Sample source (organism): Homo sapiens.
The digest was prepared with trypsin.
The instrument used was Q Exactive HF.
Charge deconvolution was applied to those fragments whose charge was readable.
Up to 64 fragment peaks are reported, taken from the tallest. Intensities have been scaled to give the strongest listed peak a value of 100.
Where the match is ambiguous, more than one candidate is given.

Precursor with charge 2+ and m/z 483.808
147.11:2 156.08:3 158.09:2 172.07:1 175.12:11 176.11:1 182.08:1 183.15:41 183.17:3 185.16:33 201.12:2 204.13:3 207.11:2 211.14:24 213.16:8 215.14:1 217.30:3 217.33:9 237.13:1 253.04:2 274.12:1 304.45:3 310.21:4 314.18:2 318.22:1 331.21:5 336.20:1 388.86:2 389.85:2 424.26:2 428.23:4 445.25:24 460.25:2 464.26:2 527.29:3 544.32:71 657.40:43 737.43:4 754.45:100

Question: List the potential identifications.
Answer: {"LVPLVNGVR": "confident, 99%"}

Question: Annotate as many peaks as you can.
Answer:
ion	m/z
y1-NH3	158.09
int NG	172.07
y1	175.12
int PL-CO	183.15
a2	185.16
int PL	211.14
b2	213.16
b3	310.21
y3-NH3	314.18
y3	331.21
int PLVN	424.26
y4	445.25
y5-NH3	527.29
y5	544.32
y6	657.40
y7-NH3	737.43
y7	754.45